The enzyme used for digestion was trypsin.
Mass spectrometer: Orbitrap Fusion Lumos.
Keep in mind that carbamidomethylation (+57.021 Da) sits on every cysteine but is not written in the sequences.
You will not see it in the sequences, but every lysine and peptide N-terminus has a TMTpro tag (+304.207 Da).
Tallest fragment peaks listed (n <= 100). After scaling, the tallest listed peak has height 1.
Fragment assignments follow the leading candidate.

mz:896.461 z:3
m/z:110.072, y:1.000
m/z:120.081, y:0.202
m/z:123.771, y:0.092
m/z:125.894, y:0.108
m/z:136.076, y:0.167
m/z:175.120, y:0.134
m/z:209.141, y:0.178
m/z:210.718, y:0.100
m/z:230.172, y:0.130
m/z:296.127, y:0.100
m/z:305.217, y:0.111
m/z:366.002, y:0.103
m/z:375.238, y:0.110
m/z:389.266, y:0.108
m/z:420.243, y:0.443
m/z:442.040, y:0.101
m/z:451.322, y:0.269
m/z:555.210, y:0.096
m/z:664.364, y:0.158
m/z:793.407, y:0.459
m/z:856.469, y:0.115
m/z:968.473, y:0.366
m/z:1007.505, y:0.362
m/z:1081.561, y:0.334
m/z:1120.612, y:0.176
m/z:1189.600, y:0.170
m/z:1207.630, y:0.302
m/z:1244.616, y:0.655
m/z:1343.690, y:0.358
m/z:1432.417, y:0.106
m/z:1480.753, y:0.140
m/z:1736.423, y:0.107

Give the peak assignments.
* 175.120 = y1 +R
* 375.238 = y3 +SL
* 968.473 = y8
* 1081.561 = y9 +L
* 1244.616 = y10 +Y
* 1343.690 = y11 +V
* 1480.753 = y12 +H
* 420.243 = b1 +D
* 664.364 = b3 +PF
* 793.407 = b4 +E
* 1007.505 = b6 +VD
* 1207.630 = b8 +LS
* 1189.600 = b8-H2O
* 110.072 = imm. H
* 120.081 = imm. F
* 136.076 = imm. Y
* 305.217 = tag ion

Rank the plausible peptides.
DPFEVDLSHVYLAYTEESLR (confidence 0.99)

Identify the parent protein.
Kinesin-like protein KIF3A (Kif3a, P28741), residues 644 to 663.

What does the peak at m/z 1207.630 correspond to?
m/z 1207.630, ion b8, the first 8 residues (DPFEVDLS), charge 1+.

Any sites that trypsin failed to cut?
There are none.

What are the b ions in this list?
b1, b3, b4, b6 and b8.